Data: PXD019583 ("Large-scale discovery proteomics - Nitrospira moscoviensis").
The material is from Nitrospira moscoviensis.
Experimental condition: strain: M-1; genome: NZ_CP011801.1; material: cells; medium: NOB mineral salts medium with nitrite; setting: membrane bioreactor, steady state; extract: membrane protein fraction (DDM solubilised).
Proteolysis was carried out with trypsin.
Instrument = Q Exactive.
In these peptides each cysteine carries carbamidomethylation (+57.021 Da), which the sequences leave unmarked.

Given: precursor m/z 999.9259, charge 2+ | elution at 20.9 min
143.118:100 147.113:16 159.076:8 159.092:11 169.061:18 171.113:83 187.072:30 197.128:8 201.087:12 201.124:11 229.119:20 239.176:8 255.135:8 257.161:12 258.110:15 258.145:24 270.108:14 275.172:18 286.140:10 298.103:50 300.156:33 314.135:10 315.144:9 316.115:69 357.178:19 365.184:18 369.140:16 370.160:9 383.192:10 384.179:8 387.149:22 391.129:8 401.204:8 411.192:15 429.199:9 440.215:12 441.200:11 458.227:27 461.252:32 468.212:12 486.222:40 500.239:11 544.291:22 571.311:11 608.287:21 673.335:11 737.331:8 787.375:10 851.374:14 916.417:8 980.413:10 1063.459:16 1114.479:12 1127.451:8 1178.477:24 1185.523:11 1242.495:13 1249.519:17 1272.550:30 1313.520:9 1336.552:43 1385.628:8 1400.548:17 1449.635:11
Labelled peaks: {"y1 +K": 147.11, "y2 +Q": 275.17, "y3 +W": 461.25, "y4 +M(ox)": 608.29, "y5 +E": 737.33, "y6 +N": 851.37, "y7 +E": 980.41, "y8 +M(ox)": 1127.45, "y10 +AD": 1313.52, "y11 +S": 1400.55, "b2 +AV": 171.11, "b3 +E": 300.16, "b4 +G": 357.18, "b5 +E": 486.22, "y2-H2O": 257.16, "y2-NH3": 258.15, "y4-CH4SO": 544.29, "y5-CH4SO": 673.34, "y6-CH4SO": 787.38, "y7-CH4SO": 916.42, "y8-CH4SO": 1063.46, "y9-CH4SO": 1178.48, "y10-CH4SO": 1249.52, "y11-CH4SO": 1336.55, "y12-CH4SO": 1449.64, "b5-H2O": 468.21, "a2": 143.12, "a5": 458.23, "SA internal": 159.08, "EG-H2O internal": 169.06, "EG internal": 187.07, "IS internal": 201.12, "VE internal": 229.12, "VEG internal": 286.14, "EGE-H2O internal": 298.10, "WQ internal": 315.14, "EGE internal": 316.12, "M(ox)EN internal": 391.13, "EISA internal": 401.20, "EGEI internal": 429.20, "immonium W": 159.09}
Suggested sequence: AVEGEISADM(ox)ENEM(ox)WQK
How sure: high
Could also be: none found
Modified residues: oxidation on M10 and oxidation on M14
Monoisotopic mass: 1997.8347 Da
Error: +1.3 ppm
Intensity explained: 76%
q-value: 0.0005
Organism: Nitrospira moscoviensis
Neutral mass: 1997.837 Da